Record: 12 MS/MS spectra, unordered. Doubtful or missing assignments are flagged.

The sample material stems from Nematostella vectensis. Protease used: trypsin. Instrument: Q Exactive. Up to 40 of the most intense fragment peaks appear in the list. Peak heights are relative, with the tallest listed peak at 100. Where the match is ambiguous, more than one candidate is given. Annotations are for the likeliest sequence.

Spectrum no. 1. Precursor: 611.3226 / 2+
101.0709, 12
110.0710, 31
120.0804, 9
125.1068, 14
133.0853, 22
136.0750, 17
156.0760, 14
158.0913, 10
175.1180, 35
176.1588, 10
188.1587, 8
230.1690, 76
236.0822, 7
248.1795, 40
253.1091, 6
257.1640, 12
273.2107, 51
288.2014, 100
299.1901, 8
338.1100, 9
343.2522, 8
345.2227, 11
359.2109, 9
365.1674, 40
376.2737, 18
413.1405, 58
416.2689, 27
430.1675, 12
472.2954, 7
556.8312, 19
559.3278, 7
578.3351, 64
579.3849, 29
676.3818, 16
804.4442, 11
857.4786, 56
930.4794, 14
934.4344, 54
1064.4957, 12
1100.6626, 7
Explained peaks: 175.1180 is y1+ +R, 288.2014 is y2+ +I, 359.2109 is b1+ +[TMT6plex]-E, 472.2954 is b2+ +I, 559.3278 is b3+ +S, 934.4344 is b6+ +MED, 158.0913 is y1-NH3+, 230.1690 is intact tag
Possible peptides:
- [TMT6plex]-EISMEDIR (0.65)
- anything else (0.35)

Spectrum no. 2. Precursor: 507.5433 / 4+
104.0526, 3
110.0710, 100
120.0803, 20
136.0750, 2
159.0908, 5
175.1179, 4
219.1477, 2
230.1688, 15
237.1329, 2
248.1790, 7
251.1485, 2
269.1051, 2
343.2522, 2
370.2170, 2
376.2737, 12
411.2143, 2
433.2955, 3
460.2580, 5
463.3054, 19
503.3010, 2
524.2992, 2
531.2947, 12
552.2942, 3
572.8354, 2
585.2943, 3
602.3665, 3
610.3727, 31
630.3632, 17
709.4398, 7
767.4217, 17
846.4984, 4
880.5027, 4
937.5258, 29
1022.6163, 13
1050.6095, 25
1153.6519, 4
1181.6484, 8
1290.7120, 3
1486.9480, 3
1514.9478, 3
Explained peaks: 376.2737 is y1+ +K[TMT6plex], 463.3054 is y2+ +S, 610.3727 is y3+ +F, 709.4398 is y4+ +V, 846.4984 is y5+ +H, 460.2580 is b2+ +[TMT6plex]-ET, 531.2947 is b3+ +A, 630.3632 is b4+ +V, 767.4217 is b5+ +H, 880.5027 is b6+ +L, 937.5258 is b7+ +G, 1050.6095 is b8+ +L, 1181.6484 is b9+ +M, 503.3010 is a3+, 602.3665 is a4+, 1022.6163 is a8+, 1153.6519 is a9+, 237.1329 is internal-VH, 251.1485 is internal-HL, 269.1051 is internal-MH, 104.0526 is imm M, 110.0710 is imm H, 120.0803 is imm F, 230.1688 is intact tag
Possible peptides:
- [TMT6plex]-ETAVHLGLMHVFSK[TMT6plex] (0.99)
PTMs: a TMT 6/10/11-plex tag on the N-terminus and a TMT 6/10/11-plex tag on K14 | Formula: C87[13C]8H153N21[15N]2O23S | Mass error: +0.1 ppm | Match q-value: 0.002

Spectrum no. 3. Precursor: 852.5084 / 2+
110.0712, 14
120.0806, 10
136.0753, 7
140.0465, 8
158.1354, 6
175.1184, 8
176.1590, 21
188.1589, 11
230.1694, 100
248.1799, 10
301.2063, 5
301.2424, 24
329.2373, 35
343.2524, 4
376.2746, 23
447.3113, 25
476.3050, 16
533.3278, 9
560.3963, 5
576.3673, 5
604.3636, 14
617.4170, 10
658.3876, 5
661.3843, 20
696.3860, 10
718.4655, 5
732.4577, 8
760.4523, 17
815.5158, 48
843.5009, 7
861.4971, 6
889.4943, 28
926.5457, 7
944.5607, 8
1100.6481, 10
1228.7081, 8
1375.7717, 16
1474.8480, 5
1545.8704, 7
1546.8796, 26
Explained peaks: no assignments
Possible peptides: not identified

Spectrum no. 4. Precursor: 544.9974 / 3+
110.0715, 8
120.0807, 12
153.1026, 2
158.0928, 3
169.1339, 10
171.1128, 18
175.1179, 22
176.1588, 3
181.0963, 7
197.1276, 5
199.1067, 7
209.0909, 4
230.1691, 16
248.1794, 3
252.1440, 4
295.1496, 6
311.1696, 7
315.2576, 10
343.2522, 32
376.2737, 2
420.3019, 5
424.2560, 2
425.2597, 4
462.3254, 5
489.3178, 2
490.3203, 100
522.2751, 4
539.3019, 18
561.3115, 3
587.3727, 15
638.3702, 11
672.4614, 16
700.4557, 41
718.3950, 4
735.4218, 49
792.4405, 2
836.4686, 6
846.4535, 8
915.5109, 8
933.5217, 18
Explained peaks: 175.1179 is y1+ +R, 425.2597 is y3+ +IH, 539.3019 is y4+ +N, 638.3702 is y5+ +V, 735.4218 is y6+ +P, 836.4686 is y7+ +T, 933.5217 is y8+ +P, 343.2522 is b1+ +[TMT6plex]-I, 490.3203 is b2+ +F, 587.3727 is b3+ +P, 700.4557 is b4+ +L, 158.0928 is y1-NH3+, 295.1496 is y2-NH3+, 522.2751 is y4-NH3+, 718.3950 is y6-NH3+, 915.5109 is y8-H2O+, 315.2576 is a1+, 462.3254 is a2+, 672.4614 is a4+, 169.1339 is internal-PV-CO, 171.1128 is internal-PT-CO, 181.0963 is internal-PT-H2O, 197.1276 is internal-PV, 199.1067 is internal-PT, 311.1696 is internal-PVN, 424.2560 is internal-PVNI, 561.3115 is internal-PVNIH, 110.0715 is imm H, 120.0807 is imm F, 230.1691 is intact tag
Possible peptides:
- [TMT6plex]-IFPLPTPVNIHR (0.99)
PTMs: a TMT 6/10/11-plex tag on the N-terminus | Formula: C75[13C]4H126N19[15N]O17 | Mass error: -0.7 ppm | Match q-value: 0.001

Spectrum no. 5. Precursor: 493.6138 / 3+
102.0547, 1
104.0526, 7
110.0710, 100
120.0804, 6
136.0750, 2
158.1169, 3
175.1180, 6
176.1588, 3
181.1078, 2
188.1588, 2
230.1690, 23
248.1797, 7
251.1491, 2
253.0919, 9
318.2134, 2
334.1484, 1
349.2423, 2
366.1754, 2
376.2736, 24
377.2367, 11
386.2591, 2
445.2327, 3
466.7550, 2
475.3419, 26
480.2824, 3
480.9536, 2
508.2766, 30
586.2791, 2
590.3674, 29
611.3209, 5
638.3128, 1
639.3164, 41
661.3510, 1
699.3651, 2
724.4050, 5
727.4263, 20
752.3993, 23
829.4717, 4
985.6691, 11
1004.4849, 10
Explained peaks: 376.2736 is y1+ +K[TMT6plex], 475.3419 is y2+ +V, 590.3674 is y3+ +D, 727.4263 is y4+ +H, 377.2367 is b1+ +[TMT6plex]-F, 508.2766 is b2+ +M, 639.3164 is b3+ +M, 752.3993 is b4+ +L, 445.2327 is b5++ +H, 1004.4849 is b6+ +D, 349.2423 is a1+, 480.2824 is a2+, 611.3209 is a3+, 724.4050 is a4+, 251.1491 is internal-LH, 253.0919 is internal-HD, 366.1754 is internal-LHD, 104.0526 is imm M, 110.0710 is imm H, 120.0804 is imm F, 230.1690 is intact tag
Possible peptides:
- [TMT6plex]-FMMLHDVK[TMT6plex] (0.98)
PTMs: a TMT 6/10/11-plex tag on the N-terminus and a TMT 6/10/11-plex tag on K8 | Formula: C62[13C]8H113N13[15N]2O15S2 | Mass error: +0.3 ppm | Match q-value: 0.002

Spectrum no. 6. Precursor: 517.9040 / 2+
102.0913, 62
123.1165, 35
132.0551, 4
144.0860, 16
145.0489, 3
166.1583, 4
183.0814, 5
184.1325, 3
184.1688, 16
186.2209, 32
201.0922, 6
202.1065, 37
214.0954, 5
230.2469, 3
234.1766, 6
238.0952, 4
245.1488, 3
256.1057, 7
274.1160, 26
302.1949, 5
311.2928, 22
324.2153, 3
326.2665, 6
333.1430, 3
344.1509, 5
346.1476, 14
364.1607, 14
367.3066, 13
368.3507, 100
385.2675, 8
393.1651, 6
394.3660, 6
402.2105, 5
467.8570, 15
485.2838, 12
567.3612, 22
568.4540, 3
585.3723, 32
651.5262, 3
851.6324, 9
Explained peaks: no assignments
Possible peptides: no confident match

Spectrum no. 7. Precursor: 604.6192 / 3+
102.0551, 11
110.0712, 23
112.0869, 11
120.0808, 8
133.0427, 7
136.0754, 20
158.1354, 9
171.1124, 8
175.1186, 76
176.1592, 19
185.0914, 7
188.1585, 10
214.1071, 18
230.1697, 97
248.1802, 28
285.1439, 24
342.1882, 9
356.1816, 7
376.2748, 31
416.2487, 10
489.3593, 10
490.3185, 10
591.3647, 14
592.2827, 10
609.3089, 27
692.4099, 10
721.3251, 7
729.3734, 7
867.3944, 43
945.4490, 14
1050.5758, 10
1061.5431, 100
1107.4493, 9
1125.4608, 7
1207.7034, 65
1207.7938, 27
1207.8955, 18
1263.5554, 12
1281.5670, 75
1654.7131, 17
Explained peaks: no assignments
Possible peptides: not identified

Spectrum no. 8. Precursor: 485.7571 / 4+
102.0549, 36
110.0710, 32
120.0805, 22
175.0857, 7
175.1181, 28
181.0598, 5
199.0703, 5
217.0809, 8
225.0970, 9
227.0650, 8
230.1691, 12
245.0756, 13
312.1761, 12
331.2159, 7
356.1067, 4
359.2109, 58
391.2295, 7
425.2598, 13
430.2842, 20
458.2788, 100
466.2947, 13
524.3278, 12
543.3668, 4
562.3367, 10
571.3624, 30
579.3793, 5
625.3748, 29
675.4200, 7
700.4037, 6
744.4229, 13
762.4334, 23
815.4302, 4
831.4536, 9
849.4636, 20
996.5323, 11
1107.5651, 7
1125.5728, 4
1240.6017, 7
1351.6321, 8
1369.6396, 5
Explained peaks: 175.1181 is y1+ +R, 312.1761 is y2+ +H, 425.2598 is y3+ +L, 524.3278 is y4+ +V, 625.3748 is y5+ +T, 762.4334 is y6+ +H, 849.4636 is y7+ +S, 996.5323 is y8+ +F, 1125.5728 is y9+ +E, 1240.6017 is y10+ +D, 1369.6396 is y11+ +E, 359.2109 is b1+ +[TMT6plex]-E, 458.2788 is b2+ +V, 571.3624 is b3+ +I, 700.4037 is b4+ +E, 815.4302 is b5+ +D, 744.4229 is y6-H2O+, 831.4536 is y7-H2O+, 1107.5651 is y9-H2O+, 1351.6321 is y11-H2O+, 331.2159 is a1+, 430.2842 is a2+, 543.3668 is a3+, 217.0809 is internal-ED-CO, 225.0970 is internal-SH, 227.0650 is internal-ED-H2O, 245.0756 is internal-ED, 102.0549 is imm E, 110.0710 is imm H, 120.0805 is imm F, 230.1691 is intact tag
Possible peptides:
- [TMT6plex]-EVIEDEFSHTVLHR (0.99)
PTMs: a TMT 6/10/11-plex tag on the N-terminus | Formula: C83[13C]4H135N22[15N]O27 | Mass error: -0.5 ppm | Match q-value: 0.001

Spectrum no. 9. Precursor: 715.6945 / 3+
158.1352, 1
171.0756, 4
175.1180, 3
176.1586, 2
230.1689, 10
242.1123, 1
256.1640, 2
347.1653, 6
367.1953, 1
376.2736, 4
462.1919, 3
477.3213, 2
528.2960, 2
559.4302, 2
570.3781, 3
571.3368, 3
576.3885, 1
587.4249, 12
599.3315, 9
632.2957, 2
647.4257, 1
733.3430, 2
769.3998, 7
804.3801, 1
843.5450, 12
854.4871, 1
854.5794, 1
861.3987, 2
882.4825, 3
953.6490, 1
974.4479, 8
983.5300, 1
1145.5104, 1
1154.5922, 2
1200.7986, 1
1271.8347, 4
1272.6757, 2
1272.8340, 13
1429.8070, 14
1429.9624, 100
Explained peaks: no assignments
Possible peptides: no reliable match

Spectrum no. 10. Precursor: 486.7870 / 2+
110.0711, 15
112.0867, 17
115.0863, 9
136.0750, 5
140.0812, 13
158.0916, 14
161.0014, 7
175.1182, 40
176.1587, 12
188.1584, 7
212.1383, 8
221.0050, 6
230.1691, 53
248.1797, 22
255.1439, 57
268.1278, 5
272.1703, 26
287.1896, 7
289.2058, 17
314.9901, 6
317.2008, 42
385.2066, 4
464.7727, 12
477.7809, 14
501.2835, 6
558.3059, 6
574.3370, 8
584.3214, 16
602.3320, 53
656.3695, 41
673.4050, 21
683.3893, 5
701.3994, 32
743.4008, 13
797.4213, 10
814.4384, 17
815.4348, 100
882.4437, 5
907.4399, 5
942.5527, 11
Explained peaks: 175.1182 is y1+ +R, 272.1703 is y2+ +P, 656.3695 is y6+, 317.2008 is b1+ +[TMT6plex]-S, 501.2835 is b3+ +PS, 602.3320 is b4+ +T, 701.3994 is b5+ +V, 158.0916 is y1-NH3+, 255.1439 is y2-NH3+, 584.3214 is b4-H2O+, 683.3893 is b5-H2O+, 289.2058 is a1+, 574.3370 is a4+, 673.4050 is a5+, 477.7809 is precursor-H2O++, 385.2066 is internal-PSTV, 112.0867 is imm R-NH3, 230.1691 is intact tag
Possible peptides:
- [TMT6plex]-SPSTVPR (0.75)
- anything else (0.25)

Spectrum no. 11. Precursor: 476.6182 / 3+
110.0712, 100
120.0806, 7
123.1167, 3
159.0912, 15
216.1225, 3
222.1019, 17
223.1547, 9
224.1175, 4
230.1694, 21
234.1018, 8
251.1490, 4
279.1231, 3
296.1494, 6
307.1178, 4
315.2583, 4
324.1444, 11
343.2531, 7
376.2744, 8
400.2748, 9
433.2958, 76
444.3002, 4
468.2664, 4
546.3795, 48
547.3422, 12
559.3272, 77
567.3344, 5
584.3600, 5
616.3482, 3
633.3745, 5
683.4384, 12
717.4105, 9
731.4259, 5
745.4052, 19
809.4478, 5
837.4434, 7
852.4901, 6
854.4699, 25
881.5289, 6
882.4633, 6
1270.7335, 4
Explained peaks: 376.2744 is y1+ +K[TMT6plex], 433.2958 is y2+ +G, 546.3795 is y3+ +I, 683.4384 is y4+ +H, 343.2531 is b1+ +[TMT6plex]-L, 444.3002 is b2+ +T, 559.3272 is b3+ +D, 745.4052 is b4+ +W, 882.4633 is b5+ +H, 852.4901 is y5-NH3+, 315.2583 is a1+, 717.4105 is a4+, 854.4699 is a5+, 223.1547 is internal-HI-CO, 251.1490 is internal-HI, 296.1494 is internal-WH-CO, 324.1444 is internal-WH, 110.0712 is imm H, 159.0912 is imm W, 230.1694 is intact tag
Possible peptides:
- [TMT6plex]-LTDWHIGK[TMT6plex] (0.98)
PTMs: a TMT 6/10/11-plex tag on the N-terminus and a TMT 6/10/11-plex tag on K8 | Formula: C61[13C]8H108N14[15N]2O16 | Mass error: -0.7 ppm | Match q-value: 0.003

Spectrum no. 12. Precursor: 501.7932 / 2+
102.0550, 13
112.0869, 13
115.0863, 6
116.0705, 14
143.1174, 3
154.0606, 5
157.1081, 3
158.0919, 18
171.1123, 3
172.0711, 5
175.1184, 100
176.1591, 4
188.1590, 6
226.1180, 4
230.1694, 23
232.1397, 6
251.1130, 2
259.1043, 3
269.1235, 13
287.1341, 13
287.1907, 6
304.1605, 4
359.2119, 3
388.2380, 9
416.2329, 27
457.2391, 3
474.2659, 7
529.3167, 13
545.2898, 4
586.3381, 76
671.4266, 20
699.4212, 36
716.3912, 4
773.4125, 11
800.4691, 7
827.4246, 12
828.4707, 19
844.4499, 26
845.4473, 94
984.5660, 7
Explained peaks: 175.1184 is y1+ +R, 304.1605 is y2+ +E, 474.2659 is y4+ +GI, 716.3912 is y6+ +EI, 287.1907 is b1+ +[TMT6plex]-G, 416.2329 is b2+ +E, 529.3167 is b3+ +I, 586.3381 is b4+ +G, 699.4212 is b5+ +I, 828.4707 is b6+ +E, 157.1081 is y1-H2O+, 158.0919 is y1-NH3+, 287.1341 is y2-NH3+, 457.2391 is y4-NH3+, 388.2380 is a2+, 671.4266 is a5+, 800.4691 is a6+, 143.1174 is internal-IG-CO, 171.1123 is internal-IG, 102.0550 is imm E, 112.0869 is imm R-NH3, 230.1694 is intact tag
Possible peptides:
- [TMT6plex]-GEIGIER (0.80)
- anything else (0.20)